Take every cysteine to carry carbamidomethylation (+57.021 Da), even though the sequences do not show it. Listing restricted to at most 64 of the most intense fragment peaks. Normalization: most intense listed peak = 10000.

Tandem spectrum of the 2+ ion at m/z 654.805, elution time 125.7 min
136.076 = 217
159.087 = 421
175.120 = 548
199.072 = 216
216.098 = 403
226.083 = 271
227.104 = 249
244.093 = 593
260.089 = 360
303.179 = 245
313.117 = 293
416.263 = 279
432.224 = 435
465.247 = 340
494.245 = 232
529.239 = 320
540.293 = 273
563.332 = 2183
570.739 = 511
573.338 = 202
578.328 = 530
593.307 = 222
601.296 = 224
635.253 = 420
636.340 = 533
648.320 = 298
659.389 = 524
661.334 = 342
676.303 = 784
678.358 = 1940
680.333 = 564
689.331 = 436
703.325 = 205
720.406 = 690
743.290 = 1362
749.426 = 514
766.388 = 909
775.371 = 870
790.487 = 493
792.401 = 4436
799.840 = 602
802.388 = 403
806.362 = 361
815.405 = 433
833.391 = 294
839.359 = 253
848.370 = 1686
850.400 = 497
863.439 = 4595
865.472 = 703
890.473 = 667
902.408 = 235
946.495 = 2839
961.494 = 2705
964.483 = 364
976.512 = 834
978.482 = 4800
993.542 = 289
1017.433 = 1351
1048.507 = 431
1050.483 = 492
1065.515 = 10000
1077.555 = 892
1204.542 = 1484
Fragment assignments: 175.120 [y1], 303.179 [y2], 416.263 [y3], 563.332 [y4], 678.358 [y5], 792.401 [y6], 978.482 [y7], 1065.515 [y8], 244.093 [b2], 661.334 [y5-NH3], 775.371 [y6-NH3], 226.083 [b2-H2O], 313.117 [b3-H2O], 216.098 [a2]
Likeliest peptide: NESWNDFLQR - 0.99
PTMs: none
Share of listed intensity explained: 44%
Protein match: DNA-directed RNA polymerase II RPB5 (BN1205_090710, B9PN94)
Residues: 32-41
Neutral mass: 1307.595 Da
Apparently also in the isolation window: SGDVFTESYLPPEHLDR [z=3] - 260.089 [b3], 540.293 [y4], 766.388 [y6], 863.439 [y7]

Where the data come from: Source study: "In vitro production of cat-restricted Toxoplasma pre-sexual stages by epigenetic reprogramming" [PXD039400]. Species in the dataset: Homo sapiens and Toxoplasma gondii RH. Conditions of this sample: strain: RH AP2XII-1 mAID / AP2XI-2 mAID; material: infected human foreskin fibroblast cells; genotype: AP2XII-1 and AP2XI-2 conditional double knockdown (auxin-inducible degron); treatment: indole-3-acetic acid (AP2 depletion); time: 48 h; medium: DMEM with 10% fetal bovine serum. For digestion, trypsin was used. The instrument in this experiment was Q Exactive HF.